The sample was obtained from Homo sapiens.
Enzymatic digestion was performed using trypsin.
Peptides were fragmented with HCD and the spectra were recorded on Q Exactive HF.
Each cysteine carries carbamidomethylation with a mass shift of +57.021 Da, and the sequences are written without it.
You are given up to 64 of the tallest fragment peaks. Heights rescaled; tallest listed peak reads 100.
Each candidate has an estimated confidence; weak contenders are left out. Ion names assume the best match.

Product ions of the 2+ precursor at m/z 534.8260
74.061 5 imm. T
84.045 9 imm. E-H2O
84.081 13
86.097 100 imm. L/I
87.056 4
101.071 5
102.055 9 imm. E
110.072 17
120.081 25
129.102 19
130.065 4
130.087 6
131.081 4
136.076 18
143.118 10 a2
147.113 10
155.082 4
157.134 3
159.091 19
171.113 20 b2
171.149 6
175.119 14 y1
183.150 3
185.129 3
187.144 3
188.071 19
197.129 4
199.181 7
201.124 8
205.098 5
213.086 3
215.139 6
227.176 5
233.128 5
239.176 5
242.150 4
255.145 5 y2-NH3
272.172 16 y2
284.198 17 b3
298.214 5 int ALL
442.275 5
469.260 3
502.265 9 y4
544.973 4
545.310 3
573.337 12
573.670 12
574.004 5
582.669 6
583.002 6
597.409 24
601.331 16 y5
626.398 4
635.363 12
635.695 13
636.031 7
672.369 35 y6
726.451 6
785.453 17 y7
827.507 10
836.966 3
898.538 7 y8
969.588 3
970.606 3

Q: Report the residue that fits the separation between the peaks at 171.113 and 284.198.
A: gap=113.085; residue=leucine or isoleucine (L/I); residue mass=113.084

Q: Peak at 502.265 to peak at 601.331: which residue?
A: The distance between the peaks is 99.066, which fits the residue mass of valine (V), 99.068.

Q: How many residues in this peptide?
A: Residues: 10.

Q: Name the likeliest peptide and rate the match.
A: VALLAVTEPR
Confidence in the match: 99%
Other contenders: none in contention

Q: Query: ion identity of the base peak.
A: That peak, m/z 86.097, is imm. L/I: the immonium ion of leucine or isoleucine.

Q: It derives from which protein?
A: CASP8-associated protein 2 (CASP8AP2, Q9UKL3), residues 636 to 645.